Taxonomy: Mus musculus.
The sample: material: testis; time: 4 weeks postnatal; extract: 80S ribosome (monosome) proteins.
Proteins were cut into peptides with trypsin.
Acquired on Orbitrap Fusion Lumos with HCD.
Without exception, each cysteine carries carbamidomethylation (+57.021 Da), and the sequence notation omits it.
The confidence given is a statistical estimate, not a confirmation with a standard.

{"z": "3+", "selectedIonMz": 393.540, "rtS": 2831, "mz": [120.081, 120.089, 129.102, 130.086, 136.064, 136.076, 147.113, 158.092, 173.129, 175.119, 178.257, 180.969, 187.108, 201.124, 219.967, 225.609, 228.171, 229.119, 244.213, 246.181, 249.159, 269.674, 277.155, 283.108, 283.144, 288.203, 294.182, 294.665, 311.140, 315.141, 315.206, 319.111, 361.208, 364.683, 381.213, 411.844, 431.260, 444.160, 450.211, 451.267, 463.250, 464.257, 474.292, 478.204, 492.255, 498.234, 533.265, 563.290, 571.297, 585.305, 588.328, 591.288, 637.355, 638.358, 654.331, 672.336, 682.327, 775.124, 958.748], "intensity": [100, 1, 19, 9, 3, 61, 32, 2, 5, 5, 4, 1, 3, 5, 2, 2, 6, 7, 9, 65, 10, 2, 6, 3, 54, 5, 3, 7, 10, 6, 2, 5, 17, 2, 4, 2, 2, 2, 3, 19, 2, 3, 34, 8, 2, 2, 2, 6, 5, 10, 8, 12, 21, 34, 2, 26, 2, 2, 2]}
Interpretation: (carb)-RDYLHYIR, 25%
Neutral mass: 1177.598 Da
Matched peaks: 175.119 = y1, 288.203 = y2, 451.267 = y3, 588.328 = y4, 294.665 = y4^2, 315.141 = b2, 478.204 = b3, 591.288 = b4, 158.092 = y1-NH3, 571.297 = y4-NH3, 450.211 = a3, 136.076 = immonium Y